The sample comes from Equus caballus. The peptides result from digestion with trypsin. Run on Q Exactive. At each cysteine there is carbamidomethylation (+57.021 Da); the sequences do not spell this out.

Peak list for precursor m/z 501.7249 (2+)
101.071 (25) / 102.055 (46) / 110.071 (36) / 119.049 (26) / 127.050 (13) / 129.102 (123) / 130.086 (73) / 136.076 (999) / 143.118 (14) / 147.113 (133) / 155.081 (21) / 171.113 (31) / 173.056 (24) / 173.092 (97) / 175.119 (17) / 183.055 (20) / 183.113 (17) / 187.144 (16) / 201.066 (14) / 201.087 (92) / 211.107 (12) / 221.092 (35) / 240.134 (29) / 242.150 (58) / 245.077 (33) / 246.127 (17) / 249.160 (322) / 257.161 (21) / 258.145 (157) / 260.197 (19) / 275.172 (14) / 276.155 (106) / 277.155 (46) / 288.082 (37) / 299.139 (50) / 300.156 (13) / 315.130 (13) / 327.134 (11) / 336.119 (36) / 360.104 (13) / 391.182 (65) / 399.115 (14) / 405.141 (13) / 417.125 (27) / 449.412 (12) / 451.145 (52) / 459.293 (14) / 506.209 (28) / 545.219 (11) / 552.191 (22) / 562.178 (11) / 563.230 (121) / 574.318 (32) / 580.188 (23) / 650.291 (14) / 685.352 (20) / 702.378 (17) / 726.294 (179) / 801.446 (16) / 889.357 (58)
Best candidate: LYYGDDEK
How sure: confident
Mods: none | Formula: C45H63N9O17 | Calculated monoisotopic mass: 1001.4342 Da | Bond coverage: 7 of 7 | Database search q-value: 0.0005 | Source protein: Complement C8 alpha chain (C8A, A0A5F5PQS3) | Protein positions: 200-207 | Species: Equus caballus | Measured neutral mass: 1001.435 Da | Order not shown by the fragments: none
Fragment annotation: {"E immonium": 102.055, "y1-H2O": 129.102, "y1-NH3": 130.086, "Y immonium": 136.076, "y1": 147.113, "internal GD": 173.056, "internal YG": 221.092, "internal DE": 245.077, "a2": 249.160, "y2-H2O": 258.145, "y2": 276.155, "b2": 277.155, "internal GDD": 288.082, "internal YY-CO": 299.139, "internal YY": 327.134, "internal YGD": 336.119, "internal DDE": 360.104, "y3": 391.182, "internal GDDE": 417.125, "internal YGDD": 451.145, "y4": 506.209, "y5-H2O": 545.219, "y5": 563.230, "y6": 726.294, "y7": 889.357}
Apparently also in the isolation window: AEVQDALQK, 2+, precursor 501.27. Ions: b2 201.087, y2 275.172, b3 300.156, y4 459.293, y5 574.318, y6 702.378, y7 801.446